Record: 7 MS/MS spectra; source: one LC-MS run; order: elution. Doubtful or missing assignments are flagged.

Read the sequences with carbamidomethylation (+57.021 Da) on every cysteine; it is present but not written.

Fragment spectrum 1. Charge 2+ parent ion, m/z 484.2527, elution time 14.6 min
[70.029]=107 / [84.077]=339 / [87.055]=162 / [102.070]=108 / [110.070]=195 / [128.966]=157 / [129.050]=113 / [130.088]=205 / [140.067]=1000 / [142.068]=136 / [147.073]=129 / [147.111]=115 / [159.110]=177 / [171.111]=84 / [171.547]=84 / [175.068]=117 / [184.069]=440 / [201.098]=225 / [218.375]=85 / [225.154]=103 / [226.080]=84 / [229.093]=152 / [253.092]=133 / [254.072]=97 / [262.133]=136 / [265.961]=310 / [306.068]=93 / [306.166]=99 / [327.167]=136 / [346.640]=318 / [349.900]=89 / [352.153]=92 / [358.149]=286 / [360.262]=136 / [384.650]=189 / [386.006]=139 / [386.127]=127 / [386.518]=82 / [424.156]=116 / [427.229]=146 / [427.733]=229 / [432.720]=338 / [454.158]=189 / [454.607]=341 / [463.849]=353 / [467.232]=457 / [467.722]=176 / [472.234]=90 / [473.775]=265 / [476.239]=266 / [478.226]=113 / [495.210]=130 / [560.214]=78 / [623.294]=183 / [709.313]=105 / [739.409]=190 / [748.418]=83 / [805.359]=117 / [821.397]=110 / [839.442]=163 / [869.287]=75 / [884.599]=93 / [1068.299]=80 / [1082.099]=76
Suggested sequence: not identified

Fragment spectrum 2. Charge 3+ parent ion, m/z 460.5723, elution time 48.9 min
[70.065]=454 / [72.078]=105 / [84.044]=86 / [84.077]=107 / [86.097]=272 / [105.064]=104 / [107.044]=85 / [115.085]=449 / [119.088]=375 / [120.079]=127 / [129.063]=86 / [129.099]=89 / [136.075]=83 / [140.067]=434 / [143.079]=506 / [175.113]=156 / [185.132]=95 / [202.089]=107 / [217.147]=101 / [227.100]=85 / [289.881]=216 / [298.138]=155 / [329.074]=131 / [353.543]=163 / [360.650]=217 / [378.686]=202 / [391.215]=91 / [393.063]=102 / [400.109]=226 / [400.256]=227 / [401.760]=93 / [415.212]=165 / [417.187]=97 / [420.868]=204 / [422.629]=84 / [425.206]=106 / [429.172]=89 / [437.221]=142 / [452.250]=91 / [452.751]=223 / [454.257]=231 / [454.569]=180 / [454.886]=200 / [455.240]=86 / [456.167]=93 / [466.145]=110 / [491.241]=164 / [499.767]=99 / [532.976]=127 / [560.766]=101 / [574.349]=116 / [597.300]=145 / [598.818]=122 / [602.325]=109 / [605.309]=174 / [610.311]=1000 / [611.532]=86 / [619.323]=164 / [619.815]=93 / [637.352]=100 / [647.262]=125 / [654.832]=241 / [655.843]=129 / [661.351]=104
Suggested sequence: no peptide assigned

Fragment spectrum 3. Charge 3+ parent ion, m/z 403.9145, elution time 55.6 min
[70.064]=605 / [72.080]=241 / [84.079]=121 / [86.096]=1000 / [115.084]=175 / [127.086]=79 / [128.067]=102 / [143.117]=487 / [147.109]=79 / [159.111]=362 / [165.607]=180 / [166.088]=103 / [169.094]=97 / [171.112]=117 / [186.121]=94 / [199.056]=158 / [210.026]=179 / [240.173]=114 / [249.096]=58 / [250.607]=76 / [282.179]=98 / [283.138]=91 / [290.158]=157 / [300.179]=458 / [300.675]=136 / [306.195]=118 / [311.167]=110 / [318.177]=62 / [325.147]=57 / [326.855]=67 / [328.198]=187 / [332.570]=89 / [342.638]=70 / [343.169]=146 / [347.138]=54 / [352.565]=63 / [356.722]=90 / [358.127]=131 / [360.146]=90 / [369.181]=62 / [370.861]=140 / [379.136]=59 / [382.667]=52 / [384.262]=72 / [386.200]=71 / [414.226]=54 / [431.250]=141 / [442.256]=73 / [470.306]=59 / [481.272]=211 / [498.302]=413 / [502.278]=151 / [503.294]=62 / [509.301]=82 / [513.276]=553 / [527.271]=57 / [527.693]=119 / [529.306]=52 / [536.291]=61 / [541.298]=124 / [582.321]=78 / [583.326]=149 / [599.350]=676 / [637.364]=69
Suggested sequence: unassigned

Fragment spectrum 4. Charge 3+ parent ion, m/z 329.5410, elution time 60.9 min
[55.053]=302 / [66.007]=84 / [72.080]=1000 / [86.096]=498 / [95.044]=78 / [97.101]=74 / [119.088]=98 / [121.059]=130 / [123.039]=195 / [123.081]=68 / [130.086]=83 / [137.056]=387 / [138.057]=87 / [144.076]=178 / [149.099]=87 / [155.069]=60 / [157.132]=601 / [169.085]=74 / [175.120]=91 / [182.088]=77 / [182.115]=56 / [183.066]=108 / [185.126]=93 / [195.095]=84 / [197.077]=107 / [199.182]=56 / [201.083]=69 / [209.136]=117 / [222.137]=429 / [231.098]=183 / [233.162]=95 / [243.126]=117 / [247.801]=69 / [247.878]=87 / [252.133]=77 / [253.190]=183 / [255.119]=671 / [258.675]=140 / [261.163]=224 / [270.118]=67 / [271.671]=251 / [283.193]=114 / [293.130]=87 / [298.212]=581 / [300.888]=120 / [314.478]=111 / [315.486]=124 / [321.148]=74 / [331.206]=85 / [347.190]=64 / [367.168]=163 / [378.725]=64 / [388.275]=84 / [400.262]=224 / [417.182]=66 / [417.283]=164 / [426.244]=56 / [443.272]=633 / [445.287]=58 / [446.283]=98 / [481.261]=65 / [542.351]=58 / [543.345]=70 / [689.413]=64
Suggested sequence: AILFVPK[Carbamyl]R
ID confidence: 80%
Next best: something else [20%]
Fragment ions: 72.08 (imm V) | 86.10 (imm L/I) | 157.13 (a2) | 175.12 (y1) | 185.13 (b2) | 222.14 (y3++) | 271.67 (y4++) | 298.21 (b3) | 417.28 (a4) | 426.24 (y3-NH3) | 443.27 (y3) | 445.29 (b4) | 542.35 (y4) | 689.41 (y5)

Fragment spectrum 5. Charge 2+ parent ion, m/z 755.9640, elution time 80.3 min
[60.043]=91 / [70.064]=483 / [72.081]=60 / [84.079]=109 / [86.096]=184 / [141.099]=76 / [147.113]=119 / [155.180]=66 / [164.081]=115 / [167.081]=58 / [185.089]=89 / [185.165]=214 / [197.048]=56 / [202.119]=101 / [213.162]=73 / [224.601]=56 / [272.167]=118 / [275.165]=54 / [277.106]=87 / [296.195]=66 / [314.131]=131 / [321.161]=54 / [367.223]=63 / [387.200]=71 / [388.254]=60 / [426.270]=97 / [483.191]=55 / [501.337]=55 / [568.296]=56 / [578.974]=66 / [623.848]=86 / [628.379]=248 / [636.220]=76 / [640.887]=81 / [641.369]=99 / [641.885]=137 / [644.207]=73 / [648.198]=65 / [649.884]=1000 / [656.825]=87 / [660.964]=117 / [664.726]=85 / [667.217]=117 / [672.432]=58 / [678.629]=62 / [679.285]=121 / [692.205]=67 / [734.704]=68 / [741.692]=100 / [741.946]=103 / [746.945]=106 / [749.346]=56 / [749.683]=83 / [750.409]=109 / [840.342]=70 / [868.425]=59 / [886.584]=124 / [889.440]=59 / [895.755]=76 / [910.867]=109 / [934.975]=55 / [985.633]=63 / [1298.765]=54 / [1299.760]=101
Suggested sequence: IVPSEVTIK[Carbamyl]LLQK
ID confidence: 90%
Fragment ions: 70.06 (imm P) | 72.08 (imm V) | 86.10 (imm L/I) | 147.11 (y1) | 167.08 (internal PS-H2O) | 185.09 (internal PS) | 185.17 (a2) | 213.16 (b2) | 314.13 (internal PSE) | 388.25 (y3) | 501.34 (y4) | 640.89 (y11-H2O++) | 641.37 (y11-NH3++) | 649.88 (y11++) | 672.43 (y5) | 746.95 (p-H2O++) | 985.63 (y8) | 1298.77 (y11)

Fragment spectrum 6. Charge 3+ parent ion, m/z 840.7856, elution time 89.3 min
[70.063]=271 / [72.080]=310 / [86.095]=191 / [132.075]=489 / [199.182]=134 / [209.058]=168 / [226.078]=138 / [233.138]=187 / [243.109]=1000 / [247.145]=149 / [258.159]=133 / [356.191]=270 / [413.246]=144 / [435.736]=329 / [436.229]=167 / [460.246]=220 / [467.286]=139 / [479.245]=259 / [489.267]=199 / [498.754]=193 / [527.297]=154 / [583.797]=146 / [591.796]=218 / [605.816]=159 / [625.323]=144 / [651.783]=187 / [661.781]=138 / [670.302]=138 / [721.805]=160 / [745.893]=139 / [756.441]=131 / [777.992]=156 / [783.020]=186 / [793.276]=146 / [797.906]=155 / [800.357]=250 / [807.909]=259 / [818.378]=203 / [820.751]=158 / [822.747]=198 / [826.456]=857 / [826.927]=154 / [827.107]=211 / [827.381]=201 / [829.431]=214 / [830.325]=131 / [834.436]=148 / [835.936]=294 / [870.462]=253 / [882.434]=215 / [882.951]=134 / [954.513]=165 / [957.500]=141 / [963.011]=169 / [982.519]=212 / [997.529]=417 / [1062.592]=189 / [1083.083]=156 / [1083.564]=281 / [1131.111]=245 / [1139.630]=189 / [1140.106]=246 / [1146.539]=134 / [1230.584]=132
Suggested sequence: NQLK[Carbamyl]SSLLLHIDGTSPIAEDIGR
ID confidence: 40%
Next best: something else [60%]
Fragment ions: 70.06 (imm P) | 86.10 (imm L/I) | 226.08 (b2-NH3) | 243.11 (b2) | 356.19 (b3) | 413.25 (internal QLK[Carbamyl]) | 435.74 (y8++) | 460.25 (y4) | 479.25 (y9++) | 527.30 (b4) | 870.46 (y8) | 957.50 (y9) | 997.53 (y19++) | 1083.08 (y20++) | 1131.11 (y21-NH3++) | 1139.63 (y21++) | 1230.58 (y12)

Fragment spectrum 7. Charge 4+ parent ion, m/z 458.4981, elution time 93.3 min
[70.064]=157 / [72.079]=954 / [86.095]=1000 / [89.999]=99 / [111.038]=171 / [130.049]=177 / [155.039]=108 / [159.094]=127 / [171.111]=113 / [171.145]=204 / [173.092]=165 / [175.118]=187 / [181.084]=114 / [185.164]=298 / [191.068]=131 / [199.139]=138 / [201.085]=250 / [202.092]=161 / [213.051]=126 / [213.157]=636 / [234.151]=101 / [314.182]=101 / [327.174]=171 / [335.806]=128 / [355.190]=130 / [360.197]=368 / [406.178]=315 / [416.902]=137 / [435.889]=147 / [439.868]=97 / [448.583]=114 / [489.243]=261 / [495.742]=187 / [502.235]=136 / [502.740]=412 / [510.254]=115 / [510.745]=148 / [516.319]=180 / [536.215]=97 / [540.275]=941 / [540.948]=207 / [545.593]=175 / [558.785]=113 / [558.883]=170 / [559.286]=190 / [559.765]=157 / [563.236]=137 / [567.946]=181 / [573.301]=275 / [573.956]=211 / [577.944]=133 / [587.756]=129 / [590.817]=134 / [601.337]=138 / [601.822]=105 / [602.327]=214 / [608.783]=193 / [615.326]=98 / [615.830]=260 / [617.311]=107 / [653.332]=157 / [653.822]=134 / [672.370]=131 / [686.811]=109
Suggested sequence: LVAELPEGGVLLLENAR + a calcium ion in place of two protons (+37.947 Da) (site open)
ID confidence: 40%
Next best: something else [60%]
Fragment ions: 70.06 (imm P) | 72.08 (imm V) | 86.10 (imm L/I) | 175.12 (y1) | 185.16 (a2) | 213.16 (b2) | 360.20 (y3) | 489.24 (y4) | 602.33 (y5) | 653.33 (y12++)

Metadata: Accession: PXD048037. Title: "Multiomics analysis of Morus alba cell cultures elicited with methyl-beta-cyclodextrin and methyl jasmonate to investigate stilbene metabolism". Organism(s): Morus alba. Lyophilized cells washed, phenol protein extraction, methanol/ammonium acetate precipitation, trypsin digestion, C18 cleanup; Agilent 1290 UHPLC with AdvanceBio Peptide mapping column, 3-40% ACN gradient, 6550 iFunnel Q-TOF, Auto MS/MS top 20, label-free. Sample details: material: suspension culture cells; extract: total protein, phenol extraction, tryptic digest. Digested with trypsin. Acquisition details: instrument 6550 iFunnel Q-TOF LC/MS, fragmentation CID.